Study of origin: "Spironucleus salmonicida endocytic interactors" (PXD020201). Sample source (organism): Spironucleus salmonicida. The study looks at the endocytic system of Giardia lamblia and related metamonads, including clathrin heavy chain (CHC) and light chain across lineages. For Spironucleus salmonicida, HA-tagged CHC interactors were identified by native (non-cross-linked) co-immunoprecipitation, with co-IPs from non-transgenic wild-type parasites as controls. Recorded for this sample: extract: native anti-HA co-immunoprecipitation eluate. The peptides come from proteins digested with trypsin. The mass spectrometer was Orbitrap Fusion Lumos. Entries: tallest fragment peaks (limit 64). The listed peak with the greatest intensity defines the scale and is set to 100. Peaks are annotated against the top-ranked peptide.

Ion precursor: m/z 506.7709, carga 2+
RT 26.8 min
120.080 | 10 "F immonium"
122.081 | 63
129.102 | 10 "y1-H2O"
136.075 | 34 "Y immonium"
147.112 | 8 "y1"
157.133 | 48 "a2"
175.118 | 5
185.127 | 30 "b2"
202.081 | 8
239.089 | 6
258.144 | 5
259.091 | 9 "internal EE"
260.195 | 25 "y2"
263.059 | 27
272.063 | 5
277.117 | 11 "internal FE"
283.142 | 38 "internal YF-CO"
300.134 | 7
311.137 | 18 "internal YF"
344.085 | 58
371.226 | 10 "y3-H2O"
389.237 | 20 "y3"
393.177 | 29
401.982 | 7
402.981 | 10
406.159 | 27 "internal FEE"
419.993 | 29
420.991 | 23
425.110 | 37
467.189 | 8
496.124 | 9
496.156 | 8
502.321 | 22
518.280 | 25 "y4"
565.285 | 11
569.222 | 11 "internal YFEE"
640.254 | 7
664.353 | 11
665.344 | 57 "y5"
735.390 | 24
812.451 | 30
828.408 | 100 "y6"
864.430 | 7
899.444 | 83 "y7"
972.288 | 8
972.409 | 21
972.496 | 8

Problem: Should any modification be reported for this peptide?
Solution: No modification to report.

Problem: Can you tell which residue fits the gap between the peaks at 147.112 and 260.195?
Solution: The peaks are 113.083 apart, matching leucine or isoleucine (L/I) with residue mass 113.084.

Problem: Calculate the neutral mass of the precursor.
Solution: 1011.527 Da, from (m/z − 1.00728) × 2.

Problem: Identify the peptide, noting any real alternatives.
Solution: IAYFEELK
Est. probability: 0.99
Competing matches: none in contention

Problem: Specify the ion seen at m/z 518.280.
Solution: The peak at m/z 518.280 is the ion y4, which here means the last 4 residues (EELK), charge 1+.

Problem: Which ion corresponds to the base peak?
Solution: m/z 828.408 is due to y6, that is, the last 6 residues (YFEELK), charge 1+.

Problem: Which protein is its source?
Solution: threonine--tRNA ligase (SS50377_10888, V6LW53), residues 8 to 15.

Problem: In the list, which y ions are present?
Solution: y1, y2, y3, y4, y5, y6 and y7.